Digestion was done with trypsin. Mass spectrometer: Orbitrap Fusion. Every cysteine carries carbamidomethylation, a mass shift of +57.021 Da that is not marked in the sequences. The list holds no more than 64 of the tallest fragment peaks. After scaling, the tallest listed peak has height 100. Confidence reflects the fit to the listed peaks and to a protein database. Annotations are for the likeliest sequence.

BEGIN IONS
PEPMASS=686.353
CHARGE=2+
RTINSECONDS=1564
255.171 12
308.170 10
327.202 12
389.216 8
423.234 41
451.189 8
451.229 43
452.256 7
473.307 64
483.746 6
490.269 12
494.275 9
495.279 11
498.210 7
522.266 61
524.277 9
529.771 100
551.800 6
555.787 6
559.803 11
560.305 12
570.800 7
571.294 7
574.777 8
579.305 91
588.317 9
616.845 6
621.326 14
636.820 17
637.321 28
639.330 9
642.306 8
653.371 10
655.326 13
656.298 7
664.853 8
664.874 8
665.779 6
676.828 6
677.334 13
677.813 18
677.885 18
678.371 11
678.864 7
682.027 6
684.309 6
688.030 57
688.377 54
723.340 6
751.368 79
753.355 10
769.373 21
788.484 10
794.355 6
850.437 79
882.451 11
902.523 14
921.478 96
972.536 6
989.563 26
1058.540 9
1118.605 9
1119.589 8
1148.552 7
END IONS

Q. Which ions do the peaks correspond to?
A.
- 308.170: int. VHA
- 389.216: y3
- 423.234: a4
- 451.229: b4
- 483.746: b9-NH3(2+)
- 490.269: y4
- 522.266: b5
- 529.771: y9(2+)
- 570.800: y10-NH3(2+)
- 579.305: y10(2+)
- 621.326: b6
- 636.820: y11(2+)
- 637.321: y5
- 751.368: y6
- 850.437: y7
- 882.451: b8
- 921.478: y8
- 1058.540: y9

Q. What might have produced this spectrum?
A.
1. VDVHAVNFTVDR (very high, 99%)

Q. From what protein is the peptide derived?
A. Sigma 54 modulation protein/ribosomal protein S30EA (yvyD, A0A1G5KGU1, Flavobacterium anhuiense), residues 3 to 14.

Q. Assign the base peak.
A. mz=529.771; ion=y9(2+); description=the last 9 residues (HAVNFTVDR), charge 2+

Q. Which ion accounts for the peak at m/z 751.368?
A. m/z: 751.368 | Ion: y6 | Description: the last 6 residues (NFTVDR), charge 1+